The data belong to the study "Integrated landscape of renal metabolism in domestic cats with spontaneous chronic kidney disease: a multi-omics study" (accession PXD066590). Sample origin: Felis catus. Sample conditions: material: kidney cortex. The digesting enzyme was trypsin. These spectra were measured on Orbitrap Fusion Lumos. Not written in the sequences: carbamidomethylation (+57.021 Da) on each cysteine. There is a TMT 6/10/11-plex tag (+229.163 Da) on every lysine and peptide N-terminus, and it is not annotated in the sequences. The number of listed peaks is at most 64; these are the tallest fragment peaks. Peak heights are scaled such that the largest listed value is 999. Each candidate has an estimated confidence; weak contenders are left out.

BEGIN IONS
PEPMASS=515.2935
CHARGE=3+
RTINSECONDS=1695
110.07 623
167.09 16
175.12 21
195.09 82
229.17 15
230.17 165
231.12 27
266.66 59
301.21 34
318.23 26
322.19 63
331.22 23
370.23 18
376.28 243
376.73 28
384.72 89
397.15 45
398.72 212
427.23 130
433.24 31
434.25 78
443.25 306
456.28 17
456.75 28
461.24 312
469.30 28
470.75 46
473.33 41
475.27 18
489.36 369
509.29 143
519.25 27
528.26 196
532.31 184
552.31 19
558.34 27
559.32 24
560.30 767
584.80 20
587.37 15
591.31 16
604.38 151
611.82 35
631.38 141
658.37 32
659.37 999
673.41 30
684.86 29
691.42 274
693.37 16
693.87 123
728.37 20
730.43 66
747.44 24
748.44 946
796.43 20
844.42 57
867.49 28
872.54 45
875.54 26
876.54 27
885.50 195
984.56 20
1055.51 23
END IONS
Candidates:
1) ACVVHGSDLK (very strong, 99%)
Mods: only the fixed ones
Molecular formula: C61[13C]8H116N16[15N]2O19S
Theoretical neutral mass: 1542.8594 Da
Share of listed intensity explained: 87%
Cleavages seen: 9 of 9
Fragment matches: 659.37 [b4] | 748.44 [y5] | 560.30 [b3] | 110.07 [H immonium] | 489.36 [y2] | 461.24 [b2] | 443.25 [y6++] | 691.42 [y4] | 376.28 [y1] | 398.72 [b5++] | 528.26 [b8++] | 885.50 [y6] | 532.31 [a3] | 230.17 [cleaved tag] | 604.38 [y3] | 509.29 [precursor-H2O+++] | 631.38 [a4] | 427.23 [b6++] | 195.09 [internal-HG] | 434.25 [y6-H2O++] | 730.43 [y5-H2O] | 470.75 [b7++] | 397.15 [internal-HGSD] | 301.21 [b1] | 433.24 [a2] | 673.41 [y4-H2O] | 867.49 [y6-H2O] | 519.25 [b8-H2O++] | 1055.51 [b8] | 796.43 [b5] | 984.56 [y7] | 584.80 [b9++] | 167.09 [internal-HG-CO]